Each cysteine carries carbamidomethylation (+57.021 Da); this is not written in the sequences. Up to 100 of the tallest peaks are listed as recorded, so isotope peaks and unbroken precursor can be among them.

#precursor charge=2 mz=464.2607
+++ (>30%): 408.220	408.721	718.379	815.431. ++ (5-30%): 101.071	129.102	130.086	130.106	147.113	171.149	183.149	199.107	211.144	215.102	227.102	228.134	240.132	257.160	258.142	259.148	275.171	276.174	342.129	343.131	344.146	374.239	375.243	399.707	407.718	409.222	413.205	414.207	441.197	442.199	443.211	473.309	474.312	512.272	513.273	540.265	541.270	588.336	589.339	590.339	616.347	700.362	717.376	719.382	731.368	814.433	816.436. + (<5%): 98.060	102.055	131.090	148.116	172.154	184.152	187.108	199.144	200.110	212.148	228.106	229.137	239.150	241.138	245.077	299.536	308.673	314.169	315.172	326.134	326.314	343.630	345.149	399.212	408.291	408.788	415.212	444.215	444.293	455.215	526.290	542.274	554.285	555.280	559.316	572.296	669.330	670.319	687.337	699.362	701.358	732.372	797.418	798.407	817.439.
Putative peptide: LPEDVVQK
Match confidence: high
Close rivals: none in contention
Mods: none; Formula: C41H70N10O14; Matched intensity: 41%; Bonds covered: 7 of 7; Protein match: Phosphoribosylaminoimidazole-succinocarboxamide synthase (purC, Q1LR36); Protein positions: 277-284; Precursor neutral mass: 926.507 Da; Residues the ladder does not order: none
Assignments: 101.071 -> Imm-Q, 102.055 -> Imm-E, 129.102 -> y(1)-H2O, 130.086 -> y(1)-NH3, 130.106 -> y(1)-H2O isotope, 131.090 -> y(1)-NH3 isotope, 147.113 -> y(1), 148.116 -> y(1) isotope, 183.149 -> a(2), 184.152 -> a(2) isotope, 211.144 -> b(2), 212.148 -> b(2) isotope, 257.160 -> y(2)-H2O, 258.142 -> y(2)-NH3, 259.148 -> y(2)-NH3 isotope, 275.171 -> y(2), 276.174 -> y(2) isotope, 314.169 -> internal DVV, 326.134 -> internal EDV-H2O, 342.129 -> internal PED, 344.146 -> internal EDV, 345.149 -> internal EDV isotope, 374.239 -> y(3), 407.718 -> y(7)(2+), 441.197 -> internal PEDV, 443.211 -> internal EDVV, 444.215 -> internal EDVV isotope, 455.215 -> b(4), 473.309 -> y(4), 526.290 -> a(5), 540.265 -> internal PEDVV, 554.285 -> b(5), 588.336 -> y(5), 699.362 -> y(6)-H2O, 717.376 -> y(6), 814.433 -> y(7)

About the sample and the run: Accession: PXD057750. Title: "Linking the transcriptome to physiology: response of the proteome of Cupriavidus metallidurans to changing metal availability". The sample was prepared from Cupriavidus metallidurans CH34. Conditions of this sample: medium: Tris-buffered mineral salt medium with sodium gluconate. The peptides result from digestion with trypsin. Fragmentation was carried out by HCD, with Orbitrap Exploris 480 as the instrument.